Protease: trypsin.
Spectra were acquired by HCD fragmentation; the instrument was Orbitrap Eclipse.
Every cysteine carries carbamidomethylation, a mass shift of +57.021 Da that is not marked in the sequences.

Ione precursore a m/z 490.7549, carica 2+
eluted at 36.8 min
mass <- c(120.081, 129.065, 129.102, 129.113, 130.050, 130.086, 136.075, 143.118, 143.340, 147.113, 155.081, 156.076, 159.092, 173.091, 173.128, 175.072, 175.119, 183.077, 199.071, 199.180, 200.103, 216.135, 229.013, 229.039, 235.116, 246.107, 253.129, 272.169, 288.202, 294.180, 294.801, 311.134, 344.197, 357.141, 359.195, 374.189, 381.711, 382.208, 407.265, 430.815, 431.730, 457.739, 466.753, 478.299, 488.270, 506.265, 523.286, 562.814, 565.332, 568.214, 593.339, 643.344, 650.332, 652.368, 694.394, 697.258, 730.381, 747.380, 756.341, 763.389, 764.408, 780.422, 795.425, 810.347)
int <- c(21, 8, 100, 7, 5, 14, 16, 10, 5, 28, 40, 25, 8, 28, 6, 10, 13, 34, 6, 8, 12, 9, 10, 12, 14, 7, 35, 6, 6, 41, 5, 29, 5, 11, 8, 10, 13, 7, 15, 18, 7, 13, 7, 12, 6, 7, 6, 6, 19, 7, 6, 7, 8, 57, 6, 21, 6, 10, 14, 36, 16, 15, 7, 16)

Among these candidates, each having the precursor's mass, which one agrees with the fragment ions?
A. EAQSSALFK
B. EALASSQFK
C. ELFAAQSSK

A, which is EAQSSALFK. b and y ion matches: 7 for A, 3 for B and 2 for C.

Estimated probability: 0.99
Peak assignments: y1-H2O = 129.102, y6 = 652.368, y2 = 294.180, y7-NH3 = 763.389, b2-H2O = 183.077, b3-H2O = 311.134, y1 = 147.113, a2 = 173.091, imm F = 120.081, y5 = 565.332, y3 = 407.265, y7 = 780.422, y1-NH3 = 130.086, y7-H2O++ = 381.711, y4 = 478.299, int. SSA = 246.107